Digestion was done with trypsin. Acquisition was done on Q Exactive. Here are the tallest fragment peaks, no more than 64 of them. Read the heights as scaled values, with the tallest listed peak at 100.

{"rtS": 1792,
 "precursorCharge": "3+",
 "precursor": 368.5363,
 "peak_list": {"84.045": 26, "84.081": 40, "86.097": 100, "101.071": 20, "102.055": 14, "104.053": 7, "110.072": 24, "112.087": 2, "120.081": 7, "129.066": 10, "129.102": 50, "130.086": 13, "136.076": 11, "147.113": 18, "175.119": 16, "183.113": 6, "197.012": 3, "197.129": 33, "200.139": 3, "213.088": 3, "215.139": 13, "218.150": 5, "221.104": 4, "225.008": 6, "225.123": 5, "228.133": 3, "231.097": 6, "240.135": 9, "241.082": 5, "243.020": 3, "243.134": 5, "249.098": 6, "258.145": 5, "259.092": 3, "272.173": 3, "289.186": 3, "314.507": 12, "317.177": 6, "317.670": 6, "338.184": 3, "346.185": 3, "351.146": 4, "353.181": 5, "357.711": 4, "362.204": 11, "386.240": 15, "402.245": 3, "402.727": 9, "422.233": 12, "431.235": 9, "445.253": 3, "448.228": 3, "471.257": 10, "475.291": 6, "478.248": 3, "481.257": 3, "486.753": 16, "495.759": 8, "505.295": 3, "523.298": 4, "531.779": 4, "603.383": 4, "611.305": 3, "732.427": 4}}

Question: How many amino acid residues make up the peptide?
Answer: It has 9 residues.

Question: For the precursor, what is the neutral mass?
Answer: 1102.587 Da, found by subtracting 1.00728 from the m/z and multiplying the difference by 3.

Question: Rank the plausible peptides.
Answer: LEEEKLSQK (confidence 0.99)

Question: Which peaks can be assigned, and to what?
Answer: 84.045 (E-H2O immonium); 84.081 (K-NH3 immonium); 86.097 (L/I immonium); 101.071 (Q immonium); 102.055 (E immonium); 129.102 (y1-H2O); 130.086 (y1-NH3); 147.113 (y1); 215.139 (a2); 225.123 (b2-H2O); 243.134 (b2); 258.145 (y2-NH3); 357.711 (y6-H2O(2+)); 362.204 (y3); 422.233 (y7-H2O(2+)); 431.235 (y7(2+)); 475.291 (y4); 486.753 (y8-H2O(2+)); 495.759 (y8(2+)); 603.383 (y5); 611.305 (b5-H2O); 732.427 (y6)

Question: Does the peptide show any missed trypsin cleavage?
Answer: 1: after K5.

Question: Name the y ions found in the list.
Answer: y1, y3, y4, y5, y6, y7 and y8.

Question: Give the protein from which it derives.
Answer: Coatomer subunit beta (COPB1, P53618, Homo sapiens), residues 647 to 655; the same sequence is also encoded elsewhere (other genes: 1).

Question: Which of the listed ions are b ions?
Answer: b2.